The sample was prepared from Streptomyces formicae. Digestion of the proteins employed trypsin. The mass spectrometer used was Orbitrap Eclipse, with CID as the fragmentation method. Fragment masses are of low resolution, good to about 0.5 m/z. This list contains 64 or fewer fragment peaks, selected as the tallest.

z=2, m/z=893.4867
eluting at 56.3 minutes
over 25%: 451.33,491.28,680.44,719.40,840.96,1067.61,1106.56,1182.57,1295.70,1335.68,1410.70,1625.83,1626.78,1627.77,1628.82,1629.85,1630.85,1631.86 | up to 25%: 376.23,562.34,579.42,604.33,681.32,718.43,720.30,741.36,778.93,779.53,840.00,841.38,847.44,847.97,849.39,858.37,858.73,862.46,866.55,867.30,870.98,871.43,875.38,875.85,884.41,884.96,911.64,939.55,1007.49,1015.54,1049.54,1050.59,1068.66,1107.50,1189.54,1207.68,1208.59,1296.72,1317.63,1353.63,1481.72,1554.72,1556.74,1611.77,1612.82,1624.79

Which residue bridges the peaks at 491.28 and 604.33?
Difference 113.05, in line with leucine or isoleucine (L/I) (residue mass 113.08).

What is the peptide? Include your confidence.
[TMTpro]-ADLDQC[Carbamidomethyl]VTQK[TMTpro] (prob. 0.99)

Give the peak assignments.
451.33 y(1) | 579.42 y(2) | 680.44 y(3) | 779.53 y(4) | 939.55 y(5) | 1067.61 y(6) | 1182.57 y(7) | 1295.70 y(8) | 1410.70 y(9) | 376.23 b(1) | 491.28 b(2) | 604.33 b(3) | 719.40 b(4) | 847.44 b(5) | 1007.49 b(6) | 1106.56 b(7) | 1207.68 b(8) | 1335.68 b(9) | 562.34 y(2)-NH3 | 1049.54 y(6)-H2O | 1050.59 y(6)-NH3 | 1189.54 b(8)-H2O | 1317.63 b(9)-H2O | 884.41 p-H2O++ | 681.32 y(3) isotope | 720.30 b(4) isotope | 1068.66 y(6) isotope | 1107.50 b(7) isotope | 1208.59 b(8) isotope | 1296.72 y(8) isotope

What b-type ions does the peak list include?
b1, b2, b3, b4, b5, b6, b7, b8 and b9.

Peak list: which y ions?
y1, y2, y3, y4, y5, y6, y7, y8 and y9.

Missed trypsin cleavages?
The peptide contains none.